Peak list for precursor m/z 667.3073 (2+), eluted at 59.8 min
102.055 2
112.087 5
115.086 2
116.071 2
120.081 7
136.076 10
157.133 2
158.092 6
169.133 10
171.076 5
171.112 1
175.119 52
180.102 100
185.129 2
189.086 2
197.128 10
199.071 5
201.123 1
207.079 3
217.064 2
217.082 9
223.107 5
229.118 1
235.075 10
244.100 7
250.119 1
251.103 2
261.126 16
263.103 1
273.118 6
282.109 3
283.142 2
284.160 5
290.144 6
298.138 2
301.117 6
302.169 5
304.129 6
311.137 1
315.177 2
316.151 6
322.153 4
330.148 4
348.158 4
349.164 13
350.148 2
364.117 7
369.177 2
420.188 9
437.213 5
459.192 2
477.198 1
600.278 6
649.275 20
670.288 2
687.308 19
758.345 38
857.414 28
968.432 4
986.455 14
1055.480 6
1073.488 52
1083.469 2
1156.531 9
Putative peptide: LM[+15.9949]SEIGSYFDR
Posterior probability: 0.99
PTMs: oxidation on M2
Elemental formula: C58H88N14O20S
Precursor mass error: -1.5 ppm
Bonds covered: 8 of 10
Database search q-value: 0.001
Protein: Phycocyanin, beta subunit (Osc7112_2009, K9VE97)
Measured neutral mass: 1332.600 Da
Explained peaks:
102.055 2 imm E
112.087 5 imm R-NH3
115.086 2 ?
116.071 2 ?
120.081 7 imm F
136.076 10 imm Y
157.133 2 ?
158.092 6 y1-NH3
169.133 10 ?
171.076 5 ?
171.112 1 int. IG
175.119 52 y1
180.102 100 ?
185.129 2 ?
189.086 2 int. SE-CO
197.128 10 b2-CH4SO
199.071 5 int. SE-H2O
201.123 1 ?
207.079 3 int. M[+15.9949]S-CO
217.064 2 int. M[+15.9949]S-H2O
217.082 9 int. SE
223.107 5 int. SY-CO
229.118 1 ?
235.075 10 int. M[+15.9949]S
244.100 7 ?
250.119 1 ?
251.103 2 int. SY
261.126 16 b2
263.103 1 int. FD
273.118 6 y2-NH3
282.109 3 ?
283.142 2 int. YF-CO
284.160 5 b3-CH4SO
290.144 6 y2
298.138 2 ?
301.117 6 ?
302.169 5 ?
304.129 6 ?
311.137 1 int. YF
315.177 2 ?
316.151 6 ?
322.153 4 ?
330.148 4 b3-H2O
348.158 4 b3
349.164 13 ?
350.148 2 ?
364.117 7 int. M[+15.9949]SE
369.177 2 ?
420.188 9 y3-NH3
437.213 5 y3
459.192 2 b4-H2O
477.198 1 b4
600.278 6 y4
649.275 20 ?
670.288 2 y5-NH3
687.308 19 y5
758.345 38 ?
857.414 28 y7
968.432 4 ?
986.455 14 y8
1055.480 6 y9-H2O
1073.488 52 y9
1083.469 2 ?
1156.531 9 y10-CH4SO

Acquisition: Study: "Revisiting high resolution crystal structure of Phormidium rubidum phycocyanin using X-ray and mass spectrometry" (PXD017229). Sample origin: Phormidium rubidum A09DM. The sample: strain: A09DM; material: purified phycocyanin; extract: Trypsin/Lys-C digest. Digestion of the proteins employed trypsin. What were the spectra measured on? Q Exactive.